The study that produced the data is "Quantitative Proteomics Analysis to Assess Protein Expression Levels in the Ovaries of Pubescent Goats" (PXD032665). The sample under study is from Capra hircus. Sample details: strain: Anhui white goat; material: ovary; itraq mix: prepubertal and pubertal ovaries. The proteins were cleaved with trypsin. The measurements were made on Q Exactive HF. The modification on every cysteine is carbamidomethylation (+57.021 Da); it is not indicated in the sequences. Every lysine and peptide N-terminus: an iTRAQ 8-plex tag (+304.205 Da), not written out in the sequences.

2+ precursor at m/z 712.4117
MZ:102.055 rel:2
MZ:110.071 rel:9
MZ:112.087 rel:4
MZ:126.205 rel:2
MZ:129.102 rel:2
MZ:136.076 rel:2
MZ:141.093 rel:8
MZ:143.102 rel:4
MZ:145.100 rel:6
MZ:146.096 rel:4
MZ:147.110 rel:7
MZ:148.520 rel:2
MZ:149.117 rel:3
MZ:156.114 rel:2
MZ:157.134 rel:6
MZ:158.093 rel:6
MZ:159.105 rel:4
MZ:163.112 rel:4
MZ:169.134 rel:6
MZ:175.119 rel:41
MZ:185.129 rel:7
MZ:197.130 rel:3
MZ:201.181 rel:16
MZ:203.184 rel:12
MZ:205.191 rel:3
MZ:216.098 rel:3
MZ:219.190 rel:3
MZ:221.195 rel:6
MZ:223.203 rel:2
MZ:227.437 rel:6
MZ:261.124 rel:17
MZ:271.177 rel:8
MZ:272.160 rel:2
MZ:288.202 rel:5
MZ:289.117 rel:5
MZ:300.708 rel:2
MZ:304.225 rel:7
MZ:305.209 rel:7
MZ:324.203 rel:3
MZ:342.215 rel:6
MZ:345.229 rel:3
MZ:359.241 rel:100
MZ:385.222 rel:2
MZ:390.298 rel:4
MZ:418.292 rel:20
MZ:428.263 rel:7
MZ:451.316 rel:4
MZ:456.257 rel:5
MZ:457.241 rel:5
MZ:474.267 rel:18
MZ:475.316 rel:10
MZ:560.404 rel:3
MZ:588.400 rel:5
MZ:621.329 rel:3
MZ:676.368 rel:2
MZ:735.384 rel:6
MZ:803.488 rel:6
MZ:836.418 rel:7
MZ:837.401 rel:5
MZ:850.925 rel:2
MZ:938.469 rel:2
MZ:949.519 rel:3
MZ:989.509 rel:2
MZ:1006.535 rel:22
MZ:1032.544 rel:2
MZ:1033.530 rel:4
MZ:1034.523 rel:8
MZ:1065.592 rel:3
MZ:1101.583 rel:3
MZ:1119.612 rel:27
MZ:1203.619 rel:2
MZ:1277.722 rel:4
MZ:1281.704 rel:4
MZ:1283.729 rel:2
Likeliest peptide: IGLSQLEGFR (confidence 95%)
Chemical formula: C57[13C]7H106N17[15N]O18 | Precursor error: -3.5 ppm | Explained intensity: 26% | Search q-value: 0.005 | Stretches of unproven order: S4-Q5, L6-F9
Fragment ions: immonium E at 102.055, immonium R-NH3 at 112.087, y1-NH3 at 158.093, y1 at 175.119, intact tag at 305.209, a1 at 390.298, b1 at 418.292, b2 at 475.316, a3 at 560.404, b3 at 588.400, y5 at 621.329, b5 at 803.488, y7 at 836.418, y8 at 949.519, y9-NH3 at 989.509, y9 at 1006.535